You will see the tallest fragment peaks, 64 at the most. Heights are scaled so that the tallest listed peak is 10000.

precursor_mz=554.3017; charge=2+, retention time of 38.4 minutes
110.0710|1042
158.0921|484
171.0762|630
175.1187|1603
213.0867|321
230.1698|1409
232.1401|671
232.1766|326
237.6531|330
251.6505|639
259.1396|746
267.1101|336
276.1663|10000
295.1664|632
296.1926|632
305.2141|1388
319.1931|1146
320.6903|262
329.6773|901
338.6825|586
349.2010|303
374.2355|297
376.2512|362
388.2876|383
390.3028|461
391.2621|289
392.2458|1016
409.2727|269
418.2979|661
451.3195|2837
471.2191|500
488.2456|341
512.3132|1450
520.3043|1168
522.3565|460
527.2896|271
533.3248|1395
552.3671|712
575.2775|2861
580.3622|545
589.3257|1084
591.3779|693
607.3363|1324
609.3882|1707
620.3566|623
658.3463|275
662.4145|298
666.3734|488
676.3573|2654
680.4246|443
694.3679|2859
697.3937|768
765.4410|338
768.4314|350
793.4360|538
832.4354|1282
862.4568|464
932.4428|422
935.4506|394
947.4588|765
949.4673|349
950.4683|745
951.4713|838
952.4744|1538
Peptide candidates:
  [TMTpro]-IDSPDTR [0.95]
Theoretical neutral mass: 1106.5892 Da
Explained intensity: 36%
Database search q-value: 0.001
Species: Mus musculus
Stretches of unproven order: P4-D5
Peak assignments: 175.1187 [y1], 276.1663 [y2], 488.2456 [y4], 575.2775 [y5], 418.2979 [b1], 533.3248 [b2], 620.3566 [b3], 832.4354 [b5], 158.0921 [y1-NH3], 259.1396 [y2-NH3], 471.2191 [y4-NH3], 390.3028 [a1], 305.2141 [intact tag]

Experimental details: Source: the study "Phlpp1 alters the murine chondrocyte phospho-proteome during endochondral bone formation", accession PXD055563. In terms of species, the sample is from Mus musculus. Sample conditions: material: chondrocytes; extract: total protein (unenriched); fraction: 04. The proteins were cleaved with trypsin. For these measurements the instrument was Orbitrap Fusion Lumos.